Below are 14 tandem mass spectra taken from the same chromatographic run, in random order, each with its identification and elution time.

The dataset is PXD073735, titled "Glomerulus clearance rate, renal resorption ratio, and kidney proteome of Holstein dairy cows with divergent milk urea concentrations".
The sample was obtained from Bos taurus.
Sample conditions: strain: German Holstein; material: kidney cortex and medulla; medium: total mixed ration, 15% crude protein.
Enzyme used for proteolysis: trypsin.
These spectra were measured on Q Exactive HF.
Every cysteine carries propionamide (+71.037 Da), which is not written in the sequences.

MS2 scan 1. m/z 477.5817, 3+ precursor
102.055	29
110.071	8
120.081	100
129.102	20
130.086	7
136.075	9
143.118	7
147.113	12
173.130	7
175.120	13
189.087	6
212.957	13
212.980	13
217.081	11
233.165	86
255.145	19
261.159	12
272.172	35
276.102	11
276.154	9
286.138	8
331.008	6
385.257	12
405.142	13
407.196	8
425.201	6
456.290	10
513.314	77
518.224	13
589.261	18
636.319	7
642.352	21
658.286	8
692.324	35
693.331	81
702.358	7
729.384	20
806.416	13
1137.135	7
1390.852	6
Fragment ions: 102.06 immonium E, 175.12 y1, 255.15 y2-NH3, 272.17 y2, 276.10 b2, 385.26 y3, 405.14 b3, 456.29 y4, 513.31 y5, 518.22 b4, 589.26 b5, 642.35 y6, 702.36 b6, 729.38 y7
Peptide: M(+15.99)QELALSEGALPR
Confidence: 99%
tR = 49.5 min

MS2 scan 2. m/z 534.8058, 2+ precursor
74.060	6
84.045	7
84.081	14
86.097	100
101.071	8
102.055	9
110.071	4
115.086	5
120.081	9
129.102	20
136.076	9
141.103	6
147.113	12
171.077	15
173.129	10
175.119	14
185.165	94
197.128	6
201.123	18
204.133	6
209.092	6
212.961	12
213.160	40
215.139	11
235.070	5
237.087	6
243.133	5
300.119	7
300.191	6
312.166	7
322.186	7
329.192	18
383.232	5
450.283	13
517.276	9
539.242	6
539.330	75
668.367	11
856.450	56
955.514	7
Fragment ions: 74.06 immonium T, 84.05 immonium E-H2O, 86.10 immonium L/I, 102.06 immonium E, 175.12 y1, 185.17 a2, 213.16 b2, 300.19 b3, 312.17 y3-NH3, 329.19 y3, 383.23 b4-H2O, 539.33 y5, 668.37 y6, 856.45 y8, 955.51 y9
Peptide: IVSTEPLPGR
Confidence: 99%
tR = 32.6 min

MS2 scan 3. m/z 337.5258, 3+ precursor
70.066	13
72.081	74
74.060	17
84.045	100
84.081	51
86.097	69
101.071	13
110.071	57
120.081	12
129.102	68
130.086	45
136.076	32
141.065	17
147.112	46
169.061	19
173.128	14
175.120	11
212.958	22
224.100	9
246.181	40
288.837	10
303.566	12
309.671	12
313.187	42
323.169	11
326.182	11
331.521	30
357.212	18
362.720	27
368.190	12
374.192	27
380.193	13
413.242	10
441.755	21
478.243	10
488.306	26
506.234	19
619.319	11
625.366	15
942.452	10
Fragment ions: 72.08 immonium V, 74.06 y1(2+), 84.05 immonium E-H2O, 84.08 immonium K-NH3, 86.10 immonium L/I, 101.07 a1, 110.07 immonium H, 129.10 y1-H2O, 130.09 y1-NH3, 147.11 y1, 169.06 b2-NH3, 246.18 y2, 309.67 b6-H2O(2+), 313.19 y5(2+), 331.52 parent-H2O(3+), 357.21 y3-H2O, 362.72 y6(2+), 368.19 b4-H2O, 374.19 b7-H2O(2+), 380.19 int. HLE, 413.24 y7(2+), 441.76 y8(2+), 488.31 y4, 506.23 b5-NH3, 619.32 b6-NH3, 625.37 y5
Peptide: QGTVHLEVK
Confidence: 99%
tR = 20.7 min

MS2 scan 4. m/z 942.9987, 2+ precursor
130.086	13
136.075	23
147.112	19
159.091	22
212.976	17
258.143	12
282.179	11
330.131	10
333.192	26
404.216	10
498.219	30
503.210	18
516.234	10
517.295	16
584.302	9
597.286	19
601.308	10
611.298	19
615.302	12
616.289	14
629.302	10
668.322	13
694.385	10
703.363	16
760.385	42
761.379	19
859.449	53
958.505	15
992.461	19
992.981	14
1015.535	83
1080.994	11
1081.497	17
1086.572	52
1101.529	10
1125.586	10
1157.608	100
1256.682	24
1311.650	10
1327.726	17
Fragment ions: 130.09 y1-NH3, 147.11 y1, 258.14 y2-H2O, 282.18 b3-H2O, 330.13 int. EEA, 404.22 y3, 517.30 y4, 611.30 b6-H2O, 629.30 b6, 703.36 y6, 760.39 y7, 859.45 y8, 958.51 y9, 1015.54 y10, 1086.57 y11, 1157.61 y12, 1256.68 y13, 1327.73 y14
Peptide: LSVEEAVAAGVVGGELQEK
Confidence: 99%
tR = 72.1 min

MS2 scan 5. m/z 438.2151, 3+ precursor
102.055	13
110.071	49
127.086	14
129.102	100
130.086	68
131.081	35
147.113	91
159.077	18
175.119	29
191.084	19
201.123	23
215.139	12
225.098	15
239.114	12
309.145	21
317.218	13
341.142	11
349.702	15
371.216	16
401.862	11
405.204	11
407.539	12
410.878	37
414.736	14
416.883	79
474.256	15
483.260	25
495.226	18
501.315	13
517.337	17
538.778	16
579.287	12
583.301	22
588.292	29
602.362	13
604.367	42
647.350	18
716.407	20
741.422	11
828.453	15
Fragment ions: 102.06 immonium E, 110.07 immonium H, 129.10 y1-H2O, 130.09 y1-NH3, 147.11 y1, 191.08 a2, 201.12 int. SL, 225.10 int. HS, 317.22 y3, 371.22 y7(2+), 414.74 y8(2+), 416.88 parent-CH4SO(3+), 474.26 y9-H2O(2+), 483.26 y9(2+), 517.34 y5, 538.78 y10-H2O(2+), 583.30 y11(2+), 604.37 y6, 741.42 y7, 828.45 y8
Peptide: M(+15.99)AEHSHSSLGIK
Confidence: 99%
tR = 10.1 min

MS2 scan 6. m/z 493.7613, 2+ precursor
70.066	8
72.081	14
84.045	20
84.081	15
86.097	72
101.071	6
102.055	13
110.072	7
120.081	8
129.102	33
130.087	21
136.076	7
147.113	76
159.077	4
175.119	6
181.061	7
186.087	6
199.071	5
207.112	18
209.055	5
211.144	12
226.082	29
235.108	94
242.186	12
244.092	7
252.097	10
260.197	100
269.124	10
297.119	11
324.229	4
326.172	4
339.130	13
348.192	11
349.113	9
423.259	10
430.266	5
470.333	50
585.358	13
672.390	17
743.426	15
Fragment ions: 70.07 immonium P, 84.05 immonium E-H2O, 84.08 immonium K-NH3, 86.10 immonium L/I, 102.06 a1, 129.10 y1-H2O, 130.09 y1-NH3, 147.11 y1, 159.08 int. AS, 186.09 int. NA, 211.14 int. PL, 226.08 b2-H2O, 242.19 y2-H2O, 244.09 b2, 260.20 y2, 297.12 b3-H2O, 324.23 int. PLI, 326.17 int. DPL, 470.33 y4, 585.36 y5, 672.39 y6, 743.43 y7
Peptide: ENASDPLIK
Confidence: 99%
tR = 29.9 min

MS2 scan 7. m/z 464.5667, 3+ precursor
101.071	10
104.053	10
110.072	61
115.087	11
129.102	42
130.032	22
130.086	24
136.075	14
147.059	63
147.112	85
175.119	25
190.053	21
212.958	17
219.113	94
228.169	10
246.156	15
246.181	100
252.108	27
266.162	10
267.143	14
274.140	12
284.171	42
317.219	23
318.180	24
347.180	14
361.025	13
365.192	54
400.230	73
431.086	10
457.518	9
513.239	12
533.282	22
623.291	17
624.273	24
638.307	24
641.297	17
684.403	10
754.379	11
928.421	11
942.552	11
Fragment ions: 101.07 immonium Q, 110.07 immonium H, 129.10 y1-H2O, 130.09 y1-NH3, 147.11 y1, 252.11 b2, 266.16 y2-H2O, 267.14 y2-NH3, 284.17 y2, 347.18 b3-H2O, 365.19 b3, 513.24 y4, 623.29 b10(2+), 624.27 y5-NH3, 638.31 b5, 641.30 y5, 754.38 y6, 928.42 y7
Peptide: HNIVCLQNDHK
Confidence: 99%
tR = 18.7 min

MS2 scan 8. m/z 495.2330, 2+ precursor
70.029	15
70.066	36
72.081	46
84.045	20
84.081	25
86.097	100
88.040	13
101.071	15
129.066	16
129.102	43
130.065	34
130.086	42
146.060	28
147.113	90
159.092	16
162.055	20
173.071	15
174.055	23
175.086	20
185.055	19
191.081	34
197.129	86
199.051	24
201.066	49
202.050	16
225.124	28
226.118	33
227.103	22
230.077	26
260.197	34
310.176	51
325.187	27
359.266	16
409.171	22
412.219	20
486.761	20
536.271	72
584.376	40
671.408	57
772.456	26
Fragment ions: 70.07 immonium P, 84.05 a1, 84.08 immonium K-NH3, 86.10 immonium L/I, 88.04 immonium D, 101.07 immonium Q, 129.10 y1-H2O, 130.09 y1-NH3, 147.11 y1, 197.13 a2, 225.12 b2, 310.18 y2, 536.27 y4
Peptide: (-17.03)-QIDNPEYK
Confidence: 99%
tR = 36.3 min

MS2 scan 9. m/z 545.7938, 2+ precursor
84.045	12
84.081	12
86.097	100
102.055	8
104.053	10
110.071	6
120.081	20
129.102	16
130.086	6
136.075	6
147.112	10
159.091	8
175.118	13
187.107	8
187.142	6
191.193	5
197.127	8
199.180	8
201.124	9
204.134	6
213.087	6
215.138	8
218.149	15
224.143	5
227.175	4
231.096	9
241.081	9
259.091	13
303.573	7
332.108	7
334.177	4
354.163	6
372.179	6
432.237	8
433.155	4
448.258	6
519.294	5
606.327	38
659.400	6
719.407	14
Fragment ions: 84.05 immonium E-H2O, 84.08 immonium K-NH3, 86.10 immonium L/I, 102.06 a1, 104.05 immonium M, 129.10 y1-H2O, 130.09 y1-NH3, 147.11 y1, 199.18 int. LL-CO, 201.12 y2-NH3, 218.15 y2, 227.18 int. LL, 231.10 a2, 241.08 b2-H2O, 259.09 b2, 354.16 b3-H2O, 372.18 b3, 448.26 y4, 519.29 y5, 606.33 y6, 719.41 y7
Peptide: EELLSAMVAK
Confidence: 99%
tR = 55.1 min

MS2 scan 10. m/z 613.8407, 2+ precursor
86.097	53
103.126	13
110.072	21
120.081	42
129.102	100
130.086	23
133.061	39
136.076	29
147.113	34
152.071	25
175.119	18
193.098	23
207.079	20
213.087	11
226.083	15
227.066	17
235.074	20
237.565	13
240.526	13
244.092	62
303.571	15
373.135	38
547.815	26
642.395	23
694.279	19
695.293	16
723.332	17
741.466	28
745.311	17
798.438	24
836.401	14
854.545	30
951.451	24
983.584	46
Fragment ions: 86.10 immonium L/I, 129.10 y1-H2O, 130.09 y1-NH3, 147.11 y1, 226.08 b2-H2O, 227.07 b2-NH3, 244.09 b2, 373.14 b3, 547.82 y9-NH3(2+), 642.40 y5, 741.47 y6, 854.55 y7, 983.58 y8
Peptide: DQEIVRPLEK
Confidence: 99%
tR = 34.4 min

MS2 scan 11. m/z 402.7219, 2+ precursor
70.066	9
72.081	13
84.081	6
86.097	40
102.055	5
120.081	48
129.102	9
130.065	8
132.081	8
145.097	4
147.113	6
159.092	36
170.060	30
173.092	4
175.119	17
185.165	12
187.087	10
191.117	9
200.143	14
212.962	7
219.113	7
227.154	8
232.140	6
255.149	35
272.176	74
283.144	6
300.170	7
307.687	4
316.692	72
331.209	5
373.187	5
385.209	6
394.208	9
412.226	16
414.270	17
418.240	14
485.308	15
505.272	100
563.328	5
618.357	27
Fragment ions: 72.08 immonium V, 86.10 immonium L/I, 159.09 immonium W, 175.12 y1, 232.14 y2, 272.18 a2, 300.17 b2, 331.21 y3, 394.21 parent-NH3(2+), 418.24 y4, 505.27 y5, 618.36 y6
Peptide: WISSVGR
Confidence: 99%
tR = 29.8 min

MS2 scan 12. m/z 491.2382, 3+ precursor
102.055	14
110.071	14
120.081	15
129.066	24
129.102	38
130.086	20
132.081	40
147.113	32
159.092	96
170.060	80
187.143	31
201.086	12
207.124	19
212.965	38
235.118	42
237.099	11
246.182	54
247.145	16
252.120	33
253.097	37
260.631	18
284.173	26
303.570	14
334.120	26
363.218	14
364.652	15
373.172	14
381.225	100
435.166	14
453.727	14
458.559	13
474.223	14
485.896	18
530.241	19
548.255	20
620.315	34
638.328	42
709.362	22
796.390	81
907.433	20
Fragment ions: 102.06 immonium E, 110.07 immonium H, 129.10 y1-H2O, 130.09 y1-NH3, 147.11 y1, 159.09 immonium W, 201.09 int. AE, 207.12 int. PH-CO, 235.12 int. PH, 284.17 y2, 334.12 b2, 381.23 y3, 435.17 b3, 453.73 y8-H2O(2+), 530.24 b4-H2O, 548.26 b4, 620.32 y5-H2O, 638.33 y5, 709.36 y6, 796.39 y7, 907.43 y8-NH3
Peptide: WM(+15.99)TIQSAEQPHK
Confidence: 99%
tR = 25.5 min

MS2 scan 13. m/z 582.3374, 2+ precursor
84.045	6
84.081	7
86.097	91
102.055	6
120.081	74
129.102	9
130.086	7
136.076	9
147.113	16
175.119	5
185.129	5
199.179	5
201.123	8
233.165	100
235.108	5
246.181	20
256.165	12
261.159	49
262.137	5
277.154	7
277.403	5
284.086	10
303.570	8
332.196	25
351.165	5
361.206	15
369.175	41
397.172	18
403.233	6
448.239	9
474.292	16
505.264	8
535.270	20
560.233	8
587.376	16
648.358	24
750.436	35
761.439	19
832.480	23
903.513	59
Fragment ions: 84.08 immonium K-NH3, 86.10 immonium L/I, 120.08 immonium F, 129.10 y1-H2O, 130.09 y1-NH3, 147.11 y1, 185.13 int. LA, 201.12 int. IS, 233.17 a2, 256.17 int. LAA, 261.16 b2, 262.14 y2, 332.20 b3, 361.21 y3, 403.23 b4, 448.24 y4, 535.27 y5, 648.36 y6, 761.44 y7, 832.48 y8, 903.51 y9
Peptide: FLAAIISSVDK
Confidence: 99%
tR = 66.6 min

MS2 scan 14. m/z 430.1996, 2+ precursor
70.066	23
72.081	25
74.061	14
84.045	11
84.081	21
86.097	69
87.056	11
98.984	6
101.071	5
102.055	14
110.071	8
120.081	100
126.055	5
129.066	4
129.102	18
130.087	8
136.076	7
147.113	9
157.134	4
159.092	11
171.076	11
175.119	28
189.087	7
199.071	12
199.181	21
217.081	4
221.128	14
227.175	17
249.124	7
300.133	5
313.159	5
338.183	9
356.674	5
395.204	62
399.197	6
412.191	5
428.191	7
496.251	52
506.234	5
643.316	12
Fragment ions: 74.06 immonium T, 84.05 immonium E-H2O, 102.06 a1, 120.08 immonium F, 136.08 immonium Y, 175.12 y1, 189.09 a2, 199.07 b2-H2O, 217.08 b2, 221.13 int. FT-CO, 249.12 int. FT, 313.16 y5-H2O(2+), 338.18 y2, 356.67 y6-H2O(2+), 395.20 y3, 496.25 y4, 643.32 y5
Peptide: ESFTGYR
Confidence: 99%
tR = 24.6 min